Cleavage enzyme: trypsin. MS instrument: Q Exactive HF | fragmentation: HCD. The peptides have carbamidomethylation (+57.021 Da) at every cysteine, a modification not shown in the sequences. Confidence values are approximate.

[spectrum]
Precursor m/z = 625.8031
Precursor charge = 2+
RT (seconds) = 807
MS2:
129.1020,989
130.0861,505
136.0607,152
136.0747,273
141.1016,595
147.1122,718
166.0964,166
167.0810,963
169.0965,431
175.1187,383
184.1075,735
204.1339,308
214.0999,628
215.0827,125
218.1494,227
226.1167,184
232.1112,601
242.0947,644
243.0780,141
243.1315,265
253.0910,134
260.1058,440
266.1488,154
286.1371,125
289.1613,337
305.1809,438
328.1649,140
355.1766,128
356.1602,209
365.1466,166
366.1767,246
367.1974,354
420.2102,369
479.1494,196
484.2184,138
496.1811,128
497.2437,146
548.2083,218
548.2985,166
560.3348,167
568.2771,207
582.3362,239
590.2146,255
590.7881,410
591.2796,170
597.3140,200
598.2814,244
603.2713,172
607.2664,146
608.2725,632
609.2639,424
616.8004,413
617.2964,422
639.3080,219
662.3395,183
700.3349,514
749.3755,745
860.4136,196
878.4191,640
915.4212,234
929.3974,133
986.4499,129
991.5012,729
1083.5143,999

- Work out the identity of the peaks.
  m/z 147.1122: y(1)
m/z 218.1494: y(2)
m/z 305.1809: y(3)
m/z 420.2102: y(4)
m/z 548.2985: y(5)
m/z 662.3395: y(6)
m/z 749.3755: y(7)
m/z 878.4191: y(8)
m/z 991.5012: y(9)
m/z 260.1058: b(2)
m/z 129.1020: y(1)-H2O
m/z 130.0861: y(1)-NH3
m/z 860.4136: y(8)-H2O
m/z 242.0947: b(2)-H2O
m/z 243.0780: b(2)-NH3
m/z 355.1766: b(3)-H2O
m/z 356.1602: b(3)-NH3
m/z 484.2184: b(4)-H2O
m/z 929.3974: b(8)-NH3
m/z 232.1112: a(2)
m/z 616.8004: precursor-H2O++
m/z 617.2964: precursor-NH3++

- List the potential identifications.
  QMLESNKDSAK [99%]

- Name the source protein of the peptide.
  AP-3 complex subunit beta-1 (Ap3b1, Q9Z1T1), residues 49 to 59.

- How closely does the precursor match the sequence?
  We calculate m/z 625.8059, so the error is -4.5 ppm.

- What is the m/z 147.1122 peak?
  m/z 147.1122: y(1), the last residue (K), charge 1+.

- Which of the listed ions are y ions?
  y1, y2, y3, y4, y5, y6, y7, y8 and y9.